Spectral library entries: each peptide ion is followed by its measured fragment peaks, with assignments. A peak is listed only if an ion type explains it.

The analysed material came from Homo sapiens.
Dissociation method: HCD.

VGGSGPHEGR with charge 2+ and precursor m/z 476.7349
129.102/3.0 [a2+]
145.061/1.6 [internal GS]
157.097/12.8 [b2+]
175.119/3.0 [y1+]
214.119/4.0 [b3+]
232.140/17.4 [y2+]
235.119/2.3 [internal PH]
283.139/3.1 [b4-H2O+]
298.152/14.2 [y5++]
326.662/19.2 [y6++]
361.182/18.1 [y3+]
370.178/19.8 [y7++]
389.682/7.2 [b9++]
398.689/37.4 [y8++]
418.193/11.7 [y9-H2O++]
427.200/100.0 [y9++]
467.728/20.2 [p-H2O++]
498.243/8.1 [y4+]
564.291/2.5 [a7+]
592.284/3.0 [b7+]
595.296/32.7 [y5+]
652.319/25.8 [y6+]
721.327/7.5 [b8+]
739.347/11.8 [y7+]
796.367/21.9 [y8+]
853.393/52.1 [y9+]
Est. probability: 99%

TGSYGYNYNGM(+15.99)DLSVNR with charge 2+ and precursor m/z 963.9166
136.075/54.8 [Y immonium]
159.076/19.1 [b2+]
175.118/20.5 [y1+]
221.090/8.9 [internal YG]
228.097/18.3 [b3-H2O+]
246.108/36.0 [b3+]
272.134/10.9 [y2-NH3+]
278.111/16.0 [internal YN]
289.161/48.9 [y2+]
290.110/9.6 [internal GSY-H2O]
308.124/5.1 [internal GSY]
335.133/5.5 [internal GYN]
388.228/36.0 [y3+]
391.158/15.1 [b4-H2O+]
448.182/23.4 [b5-H2O+]
458.233/4.6 [y4-NH3+]
466.192/13.9 [b5+]
475.261/93.3 [y4+]
498.198/5.8 [internal YGYN]
588.345/59.0 [y5+]
601.257/13.6 [a6+]
611.243/24.2 [b6-H2O+]
629.253/4.6 [b6+]
703.375/31.9 [y6+]
725.289/9.6 [b7-H2O+]
726.271/20.6 [b7-NH3+]
786.408/4.5 [y7-CH4SO+]
841.370/7.3 [y14++]
843.428/47.5 [y8-CH4SO+]
850.407/12.4 [y7+]
888.351/4.7 [b8-H2O+]
906.362/12.0 [b8+]
907.427/70.2 [y8+]
931.910/4.7 [p-CH4SO++]
954.910/12.7 [p-H2O++]
957.471/45.7 [y9-CH4SO+]
1004.435/5.2 [y9-NH3+]
1021.470/100.0 [y9+]
1120.534/43.2 [y10-CH4SO+]
1184.534/71.5 [y10+]
1234.576/45.2 [y11-CH4SO+]
1281.549/15.1 [y11-NH3+]
1298.576/79.3 [y11+]
1397.642/12.3 [y12-CH4SO+]
1454.659/31.6 [y13-CH4SO+]
1461.650/23.8 [y12+]
1501.638/12.2 [y13-NH3+]
1518.661/43.1 [y13+]
Est. probability: 99%